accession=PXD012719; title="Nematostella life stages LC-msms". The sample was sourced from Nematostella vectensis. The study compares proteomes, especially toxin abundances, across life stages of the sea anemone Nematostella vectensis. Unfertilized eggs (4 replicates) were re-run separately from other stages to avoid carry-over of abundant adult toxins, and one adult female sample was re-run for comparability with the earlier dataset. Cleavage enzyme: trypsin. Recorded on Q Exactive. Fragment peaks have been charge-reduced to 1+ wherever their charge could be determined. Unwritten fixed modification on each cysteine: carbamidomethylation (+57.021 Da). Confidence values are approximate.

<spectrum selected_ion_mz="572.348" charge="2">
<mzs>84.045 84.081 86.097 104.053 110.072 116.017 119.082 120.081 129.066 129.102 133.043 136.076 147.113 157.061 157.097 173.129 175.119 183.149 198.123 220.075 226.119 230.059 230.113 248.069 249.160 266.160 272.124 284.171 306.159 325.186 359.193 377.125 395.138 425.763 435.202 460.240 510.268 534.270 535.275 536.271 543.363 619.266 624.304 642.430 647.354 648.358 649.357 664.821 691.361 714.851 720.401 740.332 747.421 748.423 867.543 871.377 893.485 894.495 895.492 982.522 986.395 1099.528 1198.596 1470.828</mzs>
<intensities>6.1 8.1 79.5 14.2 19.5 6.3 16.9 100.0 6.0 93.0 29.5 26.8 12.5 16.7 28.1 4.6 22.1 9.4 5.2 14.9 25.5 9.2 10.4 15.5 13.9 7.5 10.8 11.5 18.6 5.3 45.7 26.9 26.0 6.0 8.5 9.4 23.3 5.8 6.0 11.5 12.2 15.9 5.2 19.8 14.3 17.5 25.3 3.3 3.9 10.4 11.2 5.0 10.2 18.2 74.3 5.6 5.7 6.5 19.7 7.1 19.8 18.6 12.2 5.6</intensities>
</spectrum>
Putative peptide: LYPQVLAIAR
Est. probability: 90%
Modified residues: none
Share of listed intensity explained: 23%
Bonds covered: 4 of 9
Neutral mass: 1142.681 Da
Stretches of unproven order: L1-Y2, P3-Q4, L6-A9
Peak annotations: 175.119 is y1, 543.363 is y5, 642.430 is y6, 867.543 is y8, 425.763 is y8-NH3^2, 249.160 is a2, 325.186 is internal PQV, 84.045 is imm Q-NH3, 86.097 is imm L/I, 136.076 is imm Y